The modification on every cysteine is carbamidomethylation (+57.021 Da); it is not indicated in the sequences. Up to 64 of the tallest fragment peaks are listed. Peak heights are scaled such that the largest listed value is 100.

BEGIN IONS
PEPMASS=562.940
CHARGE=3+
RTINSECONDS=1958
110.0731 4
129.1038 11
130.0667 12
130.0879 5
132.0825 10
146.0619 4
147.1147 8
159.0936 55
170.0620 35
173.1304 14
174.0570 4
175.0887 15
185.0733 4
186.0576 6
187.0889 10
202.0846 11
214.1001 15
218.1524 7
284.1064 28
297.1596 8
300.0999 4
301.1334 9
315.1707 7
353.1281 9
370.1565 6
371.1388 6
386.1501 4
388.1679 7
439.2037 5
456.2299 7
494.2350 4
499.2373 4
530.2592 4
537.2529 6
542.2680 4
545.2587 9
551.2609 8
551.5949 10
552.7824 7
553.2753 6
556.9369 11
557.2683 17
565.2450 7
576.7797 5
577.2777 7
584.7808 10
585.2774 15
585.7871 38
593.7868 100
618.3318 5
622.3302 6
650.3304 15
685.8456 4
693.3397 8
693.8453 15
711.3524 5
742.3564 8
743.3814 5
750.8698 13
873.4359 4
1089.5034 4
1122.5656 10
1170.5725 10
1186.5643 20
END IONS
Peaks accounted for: 147.11 = y1+, 218.15 = y2+, 494.24 = y4+, 622.33 = y5+, 873.44 = y7+, 1089.50 = y9+, 545.26 = y9++, 1186.56 = y10+, 593.79 = y10++, 650.33 = y11++, 693.85 = y12++, 750.87 = y13++, 301.13 = b2+, 388.17 = b3+, 129.10 = y1-H2O+, 130.09 = y1-NH3+, 1122.57 = y10-CH4SO+, 584.78 = y10-H2O++, 585.28 = y10-NH3++, 618.33 = y11-CH4SO++, 284.11 = b2-NH3+, 370.16 = b3-H2O+, 371.14 = b3-NH3+, 556.94 = p-H2O+++, 557.27 = p-NH3+++, 202.08 = internal NS, 297.16 = internal NSL-H2O, 315.17 = internal NSL, 565.25 = internal PSENH, 693.34 = internal PSENHK, 110.07 = imm. H, 159.09 = imm. W
Matches:
- WNSLPSENHKEM[Oxidation]AK 99%
PTMs: oxidation on M12; Monoisotopic mass: 1685.7832 Da; Intensity explained: 60%; Cleavages seen: 10 of 13; Protein: Mitochondrial import receptor subunit TOM34 (TOMM34, Q15785); Position in protein: 158-171; Order not shown by the fragments: S6-E7, N8-H9, E11-M12

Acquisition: The sample was prepared from Homo sapiens. Proteins were proteolysed with trypsin. Spectra were acquired by HCD fragmentation.